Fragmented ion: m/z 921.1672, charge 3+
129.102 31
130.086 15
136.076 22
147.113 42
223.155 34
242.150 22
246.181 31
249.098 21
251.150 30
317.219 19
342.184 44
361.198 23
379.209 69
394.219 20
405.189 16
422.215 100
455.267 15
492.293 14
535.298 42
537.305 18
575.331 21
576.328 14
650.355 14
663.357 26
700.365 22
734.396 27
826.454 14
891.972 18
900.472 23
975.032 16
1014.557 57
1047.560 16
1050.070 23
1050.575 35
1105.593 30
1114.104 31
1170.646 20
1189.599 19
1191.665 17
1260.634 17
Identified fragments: a1 (129.102) | y1-NH3 (130.086) | imm(Y) (136.076) | y1 (147.113) | int(HI-CO) (223.155) | int(IQ) (242.150) | y2 (246.181) | int(HI) (251.150) | y3 (317.219) | int(QHI) (379.209) | a3 (394.219) | b3-NH3 (405.189) | b3 (422.215) | b4 (535.298) | y5 (537.305) | b5 (663.357) | y6 (700.365) | b6 (734.396) | y21(3+) (826.454) | b16(2+) (975.032) | y17(2+) (1014.557) | y9 (1047.560) | y18(2+) (1050.070) | y18(2+) isotope (1050.575) | y19-NH3(2+) (1105.593) | y19(2+) (1114.104) | y20(2+) (1170.646)
Candidates, best first:
* [Carbamyl]-LQHIQAPLSWELVRPHIYGYAVK (secure, 99%)
Modified residues: carbamylation on the N-terminus | Chemical formula: C130H197N35O32 | Calculated monoisotopic mass: 2760.4864 Da | Error: -2.4 ppm | Share of listed intensity explained: 76% | Backbone bonds with an ion: 12 of 22 | From protein: Thiol S-methyltransferase TMT1A (TMT1A, Q9H8H3) | Taxon: Homo sapiens | Stretches of unproven order: L1-Q2, P7-R14, P15-H16, G19-Y20

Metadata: Sample: Homo sapiens. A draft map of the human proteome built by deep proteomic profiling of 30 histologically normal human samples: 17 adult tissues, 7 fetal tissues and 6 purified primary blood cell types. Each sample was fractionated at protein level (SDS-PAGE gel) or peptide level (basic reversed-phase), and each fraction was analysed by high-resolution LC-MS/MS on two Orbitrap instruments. Proteolytic enzyme: trypsin. The technique used to fragment the peptides was HCD.